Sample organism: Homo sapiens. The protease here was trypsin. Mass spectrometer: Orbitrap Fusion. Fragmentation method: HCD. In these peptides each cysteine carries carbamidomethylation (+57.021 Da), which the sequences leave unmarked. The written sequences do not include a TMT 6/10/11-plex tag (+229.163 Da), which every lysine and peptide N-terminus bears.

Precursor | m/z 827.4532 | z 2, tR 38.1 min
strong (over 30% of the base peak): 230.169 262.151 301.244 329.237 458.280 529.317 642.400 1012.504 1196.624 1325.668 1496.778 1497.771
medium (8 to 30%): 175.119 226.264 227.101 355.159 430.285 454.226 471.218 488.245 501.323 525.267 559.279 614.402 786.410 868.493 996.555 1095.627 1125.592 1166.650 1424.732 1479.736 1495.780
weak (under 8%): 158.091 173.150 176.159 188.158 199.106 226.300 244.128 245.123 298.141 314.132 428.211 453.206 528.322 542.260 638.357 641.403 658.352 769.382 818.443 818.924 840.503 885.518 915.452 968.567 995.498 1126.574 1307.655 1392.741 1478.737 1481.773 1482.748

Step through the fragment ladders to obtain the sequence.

The 2+ precursor ion, m/z 827.4532, has neutral mass 1652.892 Da.

The y series is read from the C-terminus and starts from water plus a proton (19.018):
y1 175.119: +156.101 = R
y2 262.151: +87.032 = S
y4 488.245: +226.094 = a gap, perhaps E + P
y5 559.279: +71.034 = A
y6 658.352: +99.073 = V
y7 786.410: +128.058 = Q
y8 915.452: +129.042 = E
y9 1012.504: +97.052 = P
y10 1125.592: +113.088 = L/I
y11 1196.624: +71.032 = A
y12 1325.668: +129.044 = E
Last y ion to whole peptide (MH+): 328.23 = V with the terminal +229.16

Stepping through the b ions from the N-terminus, beginning from a proton (1.007):
b1 329.237: +328.230 = V with the terminal +229.16
b2 458.280: +129.043 = E
b3 529.317: +71.037 = A
b4 642.400: +113.083 = L/I
b6 868.493: +226.093 = a gap, perhaps E + P
b7 996.555: +128.062 = Q
b8 1095.627: +99.072 = V
b9 1166.650: +71.023 = A
b11 1392.741: +226.091 = a gap, perhaps E + P
From the last b ion up to MH+ less water: 243.15 = a gap, perhaps R + S

That gives VEALPEQVA(226.091 Da)SR; these steps do not settle the rest. Mass does not tell L from I, so L stands for either.

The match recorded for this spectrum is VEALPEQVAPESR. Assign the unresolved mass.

226.091 Da is PE, whose residues add up to 226.095.
The whole peptide comes to 1652.894 Da, against 1652.892 measured.

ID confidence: very high
What each peak is:
ion	m/z
y1-NH3	158.091
y1	175.119
int. PE-CO	199.106
int. PE	227.101
cleaved tag	230.169
y2-NH3	245.123
y2	262.151
int. APE	298.141
a1	301.244
int. PES	314.132
b1	329.237
int. PEQ	355.159
int. EQVA	428.211
a2	430.285
int. PEQV	454.226
b2	458.280
y4-NH3	471.218
y4	488.245
a3	501.323
int. PEQVA	525.267
b3	529.317
y5-NH3	542.260
y5	559.279
a4	614.402
b4	642.400
y6	658.352
y7-NH3	769.382
y7	786.410
parent-H2O++	818.443
a6	840.503
b6	868.493
y8	915.452
b7	996.555
y9	1012.504
b8	1095.627
y10	1125.592
b9	1166.650
y11	1196.624
y12-H2O	1307.655
y12	1325.668
b11	1392.741